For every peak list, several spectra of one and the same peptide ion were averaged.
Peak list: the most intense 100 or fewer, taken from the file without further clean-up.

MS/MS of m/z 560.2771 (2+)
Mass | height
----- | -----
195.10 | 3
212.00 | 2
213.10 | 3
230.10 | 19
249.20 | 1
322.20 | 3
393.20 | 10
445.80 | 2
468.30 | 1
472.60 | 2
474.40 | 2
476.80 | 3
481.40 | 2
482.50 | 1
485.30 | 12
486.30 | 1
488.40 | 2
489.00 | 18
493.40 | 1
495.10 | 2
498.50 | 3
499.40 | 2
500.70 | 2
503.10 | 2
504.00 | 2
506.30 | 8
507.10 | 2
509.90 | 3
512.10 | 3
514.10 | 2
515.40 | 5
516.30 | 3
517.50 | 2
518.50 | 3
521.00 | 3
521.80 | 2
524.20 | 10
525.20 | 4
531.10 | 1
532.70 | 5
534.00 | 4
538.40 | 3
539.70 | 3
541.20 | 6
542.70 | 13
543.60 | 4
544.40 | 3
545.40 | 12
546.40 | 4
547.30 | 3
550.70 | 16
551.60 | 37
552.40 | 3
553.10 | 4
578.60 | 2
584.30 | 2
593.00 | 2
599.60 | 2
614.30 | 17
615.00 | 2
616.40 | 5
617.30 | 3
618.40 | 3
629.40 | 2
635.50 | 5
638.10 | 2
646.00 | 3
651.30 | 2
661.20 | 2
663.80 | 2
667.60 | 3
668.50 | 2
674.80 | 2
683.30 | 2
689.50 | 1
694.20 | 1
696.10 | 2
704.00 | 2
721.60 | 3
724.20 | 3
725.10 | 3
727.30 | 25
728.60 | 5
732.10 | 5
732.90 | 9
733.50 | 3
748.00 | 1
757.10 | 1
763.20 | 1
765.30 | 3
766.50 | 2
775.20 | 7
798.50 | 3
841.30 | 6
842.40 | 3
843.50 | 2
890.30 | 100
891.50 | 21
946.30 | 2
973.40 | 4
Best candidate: TQYLEYFR
Estimated confidence: 0.99
Next best: none
Elemental formula: C53H74N12O15; Monoisotopic mass: 1118.5397 Da; Bond coverage: 5 of 7
Identified fragments: y6 (890.30), precursor-18^2 (551.60), y5 (727.30), b2 (230.10), y4 (614.30), y3 (485.30), b3 (393.20), b4 (506.30), y2 (322.20), b6 (798.50), b2-17 (213.10), b4 M+1 (507.10), y3 M+1 (486.30)

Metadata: The biological source of the sample is Schizosaccharomyces pombe. The fragments were produced by CID. Expect fragment mass errors of up to 0.5 m/z.